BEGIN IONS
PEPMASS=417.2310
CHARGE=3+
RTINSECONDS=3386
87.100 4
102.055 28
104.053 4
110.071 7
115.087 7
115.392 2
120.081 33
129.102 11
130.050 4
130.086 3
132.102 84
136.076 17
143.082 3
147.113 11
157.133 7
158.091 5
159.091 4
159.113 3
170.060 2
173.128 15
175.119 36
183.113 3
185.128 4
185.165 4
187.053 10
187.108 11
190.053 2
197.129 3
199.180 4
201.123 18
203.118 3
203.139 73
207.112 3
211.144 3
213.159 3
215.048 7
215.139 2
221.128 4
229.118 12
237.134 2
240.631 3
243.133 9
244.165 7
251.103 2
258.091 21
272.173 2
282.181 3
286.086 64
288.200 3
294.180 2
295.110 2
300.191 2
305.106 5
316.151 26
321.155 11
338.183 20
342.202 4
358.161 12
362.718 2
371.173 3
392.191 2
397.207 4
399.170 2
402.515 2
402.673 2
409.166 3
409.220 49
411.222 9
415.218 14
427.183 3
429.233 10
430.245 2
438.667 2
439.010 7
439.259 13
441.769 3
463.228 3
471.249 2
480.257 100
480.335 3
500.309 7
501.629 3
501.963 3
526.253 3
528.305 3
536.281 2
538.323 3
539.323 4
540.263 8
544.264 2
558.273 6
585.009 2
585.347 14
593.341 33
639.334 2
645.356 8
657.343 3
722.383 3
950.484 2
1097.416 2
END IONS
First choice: VSLDLEIAAYR (prob. 99%)
PTMs: none
Chemical formula: C56H92N14O18
Calculated mass: 1248.6714 Da
Mass error: -0.2 ppm
Intensity explained: 41%
Bond coverage: 9 of 10
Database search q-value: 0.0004
Taxon: Psylliodes chrysocephalus
Observed mass: 1248.671 Da
Peaks accounted for: {"immonium E": 102.06, "immonium Y": 136.08, "y1-NH3": 158.09, "a2": 159.11, "y1": 175.12, "b2": 187.11, "y4(2+)": 240.63, "b3-H2O": 282.18, "b3": 300.19, "internal SLD": 316.15, "y2-NH3": 321.16, "y2": 338.18, "internal LDL": 342.20, "internal DLE": 358.16, "y3-NH3": 392.19, "b4-H2O": 397.21, "y3": 409.22, "b4": 415.22, "internal SLDL": 429.23, "y4-NH3": 463.23, "y4": 480.26, "a5": 500.31, "b5": 528.31, "y5": 593.34, "b6-H2O": 639.33, "b6": 657.34, "y6": 722.38, "y8": 950.48}

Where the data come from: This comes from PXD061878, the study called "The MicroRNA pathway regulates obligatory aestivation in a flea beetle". Sample: Psylliodes chrysocephalus. Sample details: material: whole body, adult females (pool of 4). The peptides result from digestion with trypsin. Instrument = Q Exactive; fragmentation = HCD.